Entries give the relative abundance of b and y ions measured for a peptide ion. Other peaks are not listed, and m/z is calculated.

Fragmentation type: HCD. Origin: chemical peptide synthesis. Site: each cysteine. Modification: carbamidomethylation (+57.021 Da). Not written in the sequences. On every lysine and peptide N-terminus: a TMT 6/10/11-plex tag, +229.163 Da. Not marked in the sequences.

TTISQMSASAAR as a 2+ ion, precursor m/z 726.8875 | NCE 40
BEGIN PEAKS
[175.119,100] (y1)
[246.156,10] (y2)
[317.193,12] (y3)
[331.218,47] (b1)
[404.225,9] (y4)
[432.266,67] (b2)
[475.262,12] (y5)
[511.258,1] (y10 2+)
[545.350,42] (b3)
[562.294,15] (y6)
[632.382,26] (b4)
[693.335,14] (y7)
[760.440,52] (b5)
[821.393,10] (y8)
[891.481,15] (b6)
[908.425,31] (y9)
[978.513,11] (b7)
[1021.510,15] (y10)
[1049.550,5] (b8)
[1122.557,20] (y11)
[1136.582,5] (b9)
[1207.619,1] (b10)
END PEAKS

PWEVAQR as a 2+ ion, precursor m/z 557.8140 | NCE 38
BEGIN PEAKS
[175.119,100] (y1)
[303.178,8] (y2)
[327.223,2] (b1)
[374.215,13] (y3)
[473.283,43] (y4)
[513.302,20] (b2)
[602.326,13] (y5)
[642.345,95] (b3)
[741.413,55] (b4)
[788.405,17] (y6)
[812.450,37] (b5)
END PEAKS

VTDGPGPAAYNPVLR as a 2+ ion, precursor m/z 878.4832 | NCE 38
BEGIN PEAKS
[175.119,39] (y1)
[288.203,6] (y2)
[329.239,53] (b1)
[387.271,2] (y3)
[430.286,16] (b2)
[484.324,24] (y4)
[500.782,1] (y9 2+)
[545.313,100] (b3)
[598.367,6] (y5)
[602.335,20] (b4)
[699.387,2] (b5)
[756.409,19] (b6)
[761.430,5] (y6)
[832.468,4] (y7)
[903.505,1] (y8)
[924.499,9] (b8)
[995.536,9] (b9)
[1000.557,6] (y9)
[1057.579,4] (y10)
[1154.632,7] (y11)
[1158.599,2] (b10)
[1211.653,43] (y12)
[1272.642,4] (b11)
[1326.680,3] (y13)
[1427.728,5] (y14)
END PEAKS

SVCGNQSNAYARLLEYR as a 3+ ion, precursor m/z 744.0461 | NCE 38
BEGIN PEAKS
[175.119,40] (y1)
[317.202,20] (b1)
[338.182,100] (y2)
[416.271,24] (b2)
[467.225,7] (y3)
[542.301,3] (y8 2+)
[576.301,24] (b3)
[577.819,4] (y9 2+)
[580.309,7] (y4)
[633.323,12] (b4)
[693.393,12] (y5)
[747.366,23] (b5)
[769.373,11] (b12 2+)
[825.915,8] (b13 2+)
[827.918,6] (y14 2+)
[875.424,7] (b6)
[882.457,12] (b14 2+)
[907.934,10] (y15 2+)
[946.978,54] (b15 2+)
[957.468,10] (y16 2+)
[962.456,4] (b7)
[1028.510,11] (b16 2+)
[1147.536,6] (b9)
END PEAKS

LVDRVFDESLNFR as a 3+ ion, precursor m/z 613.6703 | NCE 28
BEGIN PEAKS
[175.119,11] (y1)
[322.187,3] (y2)
[343.254,3] (b1)
[357.229,14] (b4 2+)
[406.763,3] (b5 2+)
[436.230,2] (y3)
[442.323,3] (b2)
[480.297,4] (b6 2+)
[537.811,100] (b7 2+)
[549.314,3] (y4)
[557.350,16] (b3)
[602.332,20] (b8 2+)
[636.346,10] (y5)
[641.831,34] (y10 2+)
[645.848,7] (b9 2+)
[702.390,7] (b10 2+)
[748.878,4] (y12 2+)
[759.412,15] (b11 2+)
[765.389,26] (y6)
[832.946,7] (b12 2+)
[880.416,4] (y7)
[1027.484,3] (y8)
[1126.553,3] (y9)
END PEAKS

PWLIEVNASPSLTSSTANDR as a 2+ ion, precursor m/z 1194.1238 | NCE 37
BEGIN PEAKS
[175.119,45] (y1)
[290.146,3] (y2)
[475.226,5] (y4)
[513.302,70] (b2)
[626.386,100] (b3)
[663.306,4] (y6)
[739.470,47] (b4)
[750.338,6] (y7)
[851.385,8] (y8)
[868.513,64] (b5)
[967.581,21] (b6)
[1081.624,18] (b7)
[1148.554,20] (y11)
[1152.661,15] (b8)
[1235.586,13] (y12)
[1239.693,12] (b9)
[1306.623,7] (y13)
[1420.666,12] (y14)
[1519.735,10] (y15)
[1648.777,7] (y16)
END PEAKS

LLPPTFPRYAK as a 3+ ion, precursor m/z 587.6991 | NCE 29
BEGIN PEAKS
[343.254,31] (b1)
[376.276,13] (y1)
[432.269,7] (y5 2+)
[447.313,8] (y2)
[456.338,52] (b2)
[505.803,2] (y6 2+)
[576.361,16] (b8 2+)
[604.853,3] (y8 2+)
[610.376,16] (y3)
[653.379,100] (y9 2+)
[709.922,42] (y10 2+)
[751.492,8] (b5)
[766.477,16] (y4)
[898.560,7] (b6)
END PEAKS

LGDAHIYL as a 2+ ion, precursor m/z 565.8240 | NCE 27
BEGIN PEAKS
[295.165,11] (y2)
[362.203,100] (b5 2+)
[408.249,2] (y3)
[418.745,55] (b6 2+)
[500.277,21] (b7 2+)
[515.303,9] (b3)
[586.340,12] (b4)
[616.345,2] (y5)
[723.399,13] (b5)
[836.483,4] (b6)
END PEAKS

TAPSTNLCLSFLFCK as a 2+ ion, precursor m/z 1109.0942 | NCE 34
BEGIN PEAKS
[331.218,55] (b1)
[376.276,41] (y1)
[402.255,100] (b2)
[536.306,38] (y2)
[586.340,13] (b4)
[683.375,46] (y3)
[687.387,9] (b5)
[796.459,25] (y4)
[801.430,19] (b6)
[914.514,18] (b7)
[943.527,23] (y5)
[943.989,7] (y14 2+)
[1030.559,46] (y6)
[1074.545,14] (b8)
[1143.643,16] (y7)
[1187.629,17] (b9)
[1274.661,12] (b10)
[1303.674,17] (y8)
[1534.814,11] (b12)
[1815.933,17] (y13)
END PEAKS

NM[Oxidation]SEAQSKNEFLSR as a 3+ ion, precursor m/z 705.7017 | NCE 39
BEGIN PEAKS
[175.119,100] (y1)
[262.151,24] (y2)
[344.213,61] (b1)
[375.235,14] (y3)
[491.249,7] (b2)
[522.303,50] (y4)
[561.827,14] (y7 2+)
[578.281,5] (b3)
[605.343,16] (y8 2+)
[651.346,10] (y5)
[669.372,17] (y9 2+)
[675.858,5] (b8 2+)
[704.891,42] (y10 2+)
[707.323,13] (b4)
[765.389,64] (y6)
[769.412,41] (y11 2+)
[778.360,5] (b5)
[797.401,16] (b10 2+)
[812.928,32] (y12 2+)
[870.935,8] (b11 2+)
[886.446,3] (y13 2+)
[927.477,2] (b12 2+)
[970.993,3] (b13 2+)
[1122.647,2] (y7)
[1209.679,5] (y8)
[1337.737,2] (y9)
[1408.775,2] (y10)
END PEAKS

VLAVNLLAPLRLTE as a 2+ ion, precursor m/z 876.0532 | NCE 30
BEGIN PEAKS
[148.060,4] (y1)
[329.239,100] (b1)
[442.323,75] (b2)
[513.360,69] (b3)
[518.293,7] (y4)
[612.428,57] (b4)
[695.461,40] (b11 2+)
[726.471,61] (b5)
[728.430,47] (y6)
[752.003,23] (b12 2+)
[799.467,52] (y7)
[802.527,50] (b13 2+)
[839.555,45] (b6)
[912.551,42] (y8)
[952.639,43] (b7)
[1023.676,59] (b8)
[1025.635,30] (y9)
[1139.678,41] (y10)
[1238.747,30] (y11)
[1309.784,26] (y12)
[1422.868,40] (y13)
END PEAKS

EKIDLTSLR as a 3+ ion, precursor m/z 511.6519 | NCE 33
BEGIN PEAKS
[175.119,38] (y1)
[288.203,2] (y2)
[358.739,8] (b2 2+)
[359.213,5] (b1)
[375.235,2] (y3)
[415.281,6] (b3 2+)
[472.794,100] (b4 2+)
[476.283,4] (y4)
[529.337,14] (b5 2+)
[579.860,25] (b6 2+)
[587.871,15] (y8 2+)
[589.367,46] (y5)
[623.376,55] (b7 2+)
[679.918,23] (b8 2+)
[704.394,7] (y6)
[817.478,4] (y7)
END PEAKS

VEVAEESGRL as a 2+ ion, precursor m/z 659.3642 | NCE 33
BEGIN PEAKS
[132.102,6] (y1)
[288.203,4] (y2)
[329.239,76] (b1)
[345.224,7] (y3)
[432.257,83] (y4)
[458.281,64] (b2)
[557.350,40] (b3)
[561.299,46] (y5)
[593.817,100] (b9 2+)
[628.387,38] (b4)
[690.342,10] (y6)
[757.429,50] (b5)
[761.379,22] (y7)
[860.447,23] (y8)
[886.472,46] (b6)
[973.504,10] (b7)
[989.490,36] (y9)
[1030.525,9] (b8)
END PEAKS

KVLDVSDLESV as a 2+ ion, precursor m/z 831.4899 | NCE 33
BEGIN PEAKS
[118.086,3] (y1)
[205.118,7] (y2)
[334.161,1] (y3)
[507.342,9] (b5 2+)
[550.858,6] (b6 2+)
[587.428,3] (b1)
[608.371,100] (b7 2+)
[664.913,35] (b8 2+)
[686.497,2] (b2)
[729.434,58] (b9 2+)
[772.950,17] (b10 2+)
[799.581,2] (b3)
[914.608,4] (b4)
[1013.676,2] (b5)
[1100.708,1] (b6)
[1215.735,5] (b7)
[1328.819,2] (b8)
[1457.862,1] (b9)
END PEAKS